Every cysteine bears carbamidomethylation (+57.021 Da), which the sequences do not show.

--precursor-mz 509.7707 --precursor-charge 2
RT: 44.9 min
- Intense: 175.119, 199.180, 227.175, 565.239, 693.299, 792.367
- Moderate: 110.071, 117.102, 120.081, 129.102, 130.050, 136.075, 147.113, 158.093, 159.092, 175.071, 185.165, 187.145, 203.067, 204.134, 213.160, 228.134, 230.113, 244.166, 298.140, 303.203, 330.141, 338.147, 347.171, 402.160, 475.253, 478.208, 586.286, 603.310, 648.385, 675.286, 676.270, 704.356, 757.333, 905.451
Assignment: LLVQSMGDR
Certainty: near certain
Competing matches: -
Modified residues: none | Formula: C42H75N13O14S | Theoretical neutral mass: 1017.5277 Da | Precursor mass error: -0.9 ppm | Backbone bonds with an ion: 7 of 8 | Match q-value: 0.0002 | From protein: Acyl dehydratase with a MaoC-like domain (Rmet_0946, Q1LPU4) | Species: Cupriavidus metallidurans | Neutral mass: 1017.527 Da | Residues whose order the peaks leave open: G7-D8
Fragment ions: 158.093 y1-NH3; 175.119 y1; 185.165 int LV-CO; 199.180 a2; 213.160 int LV; 227.175 b2; 228.134 int VQ; 330.141 y3-NH3; 338.147 y6-H2O^2; 347.171 y3; 478.208 y4; 565.239 y5; 675.286 y6-H2O; 676.270 y6-NH3; 693.299 y6; 792.367 y7; 905.451 y8

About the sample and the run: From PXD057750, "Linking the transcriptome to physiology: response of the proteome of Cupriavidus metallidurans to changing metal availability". Sample: Cupriavidus metallidurans CH34. The sample: medium: Tris-buffered mineral salt medium with sodium gluconate. Cleavage enzyme: trypsin. Mass spectrometer: Orbitrap Exploris 480. Fragmentation method: HCD.